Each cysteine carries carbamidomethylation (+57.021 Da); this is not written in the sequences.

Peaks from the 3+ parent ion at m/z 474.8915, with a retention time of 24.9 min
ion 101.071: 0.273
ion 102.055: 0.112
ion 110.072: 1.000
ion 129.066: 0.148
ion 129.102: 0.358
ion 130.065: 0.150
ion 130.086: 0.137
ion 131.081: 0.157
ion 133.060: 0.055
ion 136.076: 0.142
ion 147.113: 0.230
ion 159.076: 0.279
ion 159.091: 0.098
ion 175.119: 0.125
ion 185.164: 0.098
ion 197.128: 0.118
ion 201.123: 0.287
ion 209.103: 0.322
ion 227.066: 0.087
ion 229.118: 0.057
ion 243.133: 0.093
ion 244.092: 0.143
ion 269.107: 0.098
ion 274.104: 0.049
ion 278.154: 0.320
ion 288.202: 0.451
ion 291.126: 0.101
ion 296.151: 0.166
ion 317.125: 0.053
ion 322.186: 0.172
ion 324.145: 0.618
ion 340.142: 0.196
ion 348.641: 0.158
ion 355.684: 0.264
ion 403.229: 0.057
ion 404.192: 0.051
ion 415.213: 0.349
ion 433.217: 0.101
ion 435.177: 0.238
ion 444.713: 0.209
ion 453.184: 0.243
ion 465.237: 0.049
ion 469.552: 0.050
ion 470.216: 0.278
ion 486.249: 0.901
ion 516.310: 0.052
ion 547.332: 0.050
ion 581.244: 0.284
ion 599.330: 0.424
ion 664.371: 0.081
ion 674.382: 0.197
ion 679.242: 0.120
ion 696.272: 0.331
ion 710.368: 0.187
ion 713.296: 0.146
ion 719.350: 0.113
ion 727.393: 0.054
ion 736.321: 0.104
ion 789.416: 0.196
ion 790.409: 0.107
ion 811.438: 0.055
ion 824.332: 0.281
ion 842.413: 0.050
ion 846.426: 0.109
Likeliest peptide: HWEQDQIAHMK (confidence 0.99)
Modifications: none
Matched intensity: 65%
Bonds covered: 9 of 10
Protein: ATP-binding cassette sub-family F member 2 (ABCF2, Q9UG63)
Protein positions: 329-339
Species: Homo sapiens
Measured neutral mass: 1421.653 Da
Order not fixed by the main ion series: H1-W2
Assigned peaks:
ion 101.071: 0.273 <Imm-Q>
ion 102.055: 0.112 <Imm-E>
ion 110.072: 1.000 <Imm-H>
ion 129.066: 0.148 <none>
ion 129.102: 0.358 <y1-H2O>
ion 130.065: 0.150 <none>
ion 130.086: 0.137 <y1-NH3>
ion 131.081: 0.157 <none>
ion 133.060: 0.055 <none>
ion 136.076: 0.142 <none>
ion 147.113: 0.230 <y1>
ion 159.076: 0.279 <none>
ion 159.091: 0.098 <Imm-W>
ion 175.119: 0.125 <none>
ion 185.164: 0.098 <none>
ion 197.128: 0.118 <none>
ion 201.123: 0.287 <none>
ion 209.103: 0.322 <internal-AH>
ion 227.066: 0.087 <none>
ion 229.118: 0.057 <none>
ion 243.133: 0.093 <none>
ion 244.092: 0.143 <internal-QD>
ion 269.107: 0.098 <internal-HM>
ion 274.104: 0.049 <none>
ion 278.154: 0.320 <y2>
ion 288.202: 0.451 <none>
ion 291.126: 0.101 <b4++>
ion 296.151: 0.166 <a2>
ion 317.125: 0.053 <none>
ion 322.186: 0.172 <internal-IAH>
ion 324.145: 0.618 <b2>
ion 340.142: 0.196 <internal-AHM>
ion 348.641: 0.158 <b5++>
ion 355.684: 0.264 <y6-NH3++>
ion 403.229: 0.057 <none>
ion 404.192: 0.051 <none>
ion 415.213: 0.349 <y3>
ion 433.217: 0.101 <none>
ion 435.177: 0.238 <b3-H2O>
ion 444.713: 0.209 <none>
ion 453.184: 0.243 <b3>
ion 465.237: 0.049 <none>
ion 469.552: 0.050 <none>
ion 470.216: 0.278 <none>
ion 486.249: 0.901 <y4>
ion 516.310: 0.052 <none>
ion 547.332: 0.050 <none>
ion 581.244: 0.284 <b4>
ion 599.330: 0.424 <y5>
ion 664.371: 0.081 <none>
ion 674.382: 0.197 <none>
ion 679.242: 0.120 <b5-NH3>
ion 696.272: 0.331 <b5>
ion 710.368: 0.187 <y6-NH3>
ion 713.296: 0.146 <none>
ion 719.350: 0.113 <none>
ion 727.393: 0.054 <y6>
ion 736.321: 0.104 <none>
ion 789.416: 0.196 <none>
ion 790.409: 0.107 <none>
ion 811.438: 0.055 <none>
ion 824.332: 0.281 <b6>
ion 842.413: 0.050 <y7>
ion 846.426: 0.109 <none>

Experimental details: The sample analysed here came from Homo sapiens. Sample details: strain: HUVEC; material: endothelial cell lysate immunoprecipitate; genotype: p130Cas 15F mutant overexpression; treatment: VEGF; time: 60 min; extract: p130Cas IP; method: nanoLC-MS/MS Q Exactive, label-free DDA. Fragmented using HCD.